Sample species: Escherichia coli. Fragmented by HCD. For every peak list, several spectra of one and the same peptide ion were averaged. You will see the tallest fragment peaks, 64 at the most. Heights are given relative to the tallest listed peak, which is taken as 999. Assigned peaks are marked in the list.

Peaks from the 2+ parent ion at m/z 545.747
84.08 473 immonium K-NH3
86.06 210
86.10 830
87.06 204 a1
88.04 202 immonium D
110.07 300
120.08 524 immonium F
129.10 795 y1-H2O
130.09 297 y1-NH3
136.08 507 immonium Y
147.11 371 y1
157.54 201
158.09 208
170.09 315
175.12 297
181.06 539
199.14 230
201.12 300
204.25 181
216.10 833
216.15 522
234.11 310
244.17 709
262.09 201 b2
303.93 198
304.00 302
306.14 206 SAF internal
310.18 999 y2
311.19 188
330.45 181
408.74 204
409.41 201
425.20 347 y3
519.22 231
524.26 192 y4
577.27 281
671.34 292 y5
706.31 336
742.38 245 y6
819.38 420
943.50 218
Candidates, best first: {"NM[Oxidation]SAFVDYK": "99%"}
Mods: oxidation on M2
Molecular formula: C48H71N11O16S
Explained intensity: 40%
Bond coverage: 7 of 8
Source protein: Outer membrane porin PhoE (phoE, P02932)
Species: Escherichia coli
Order taken from the database: N1-M2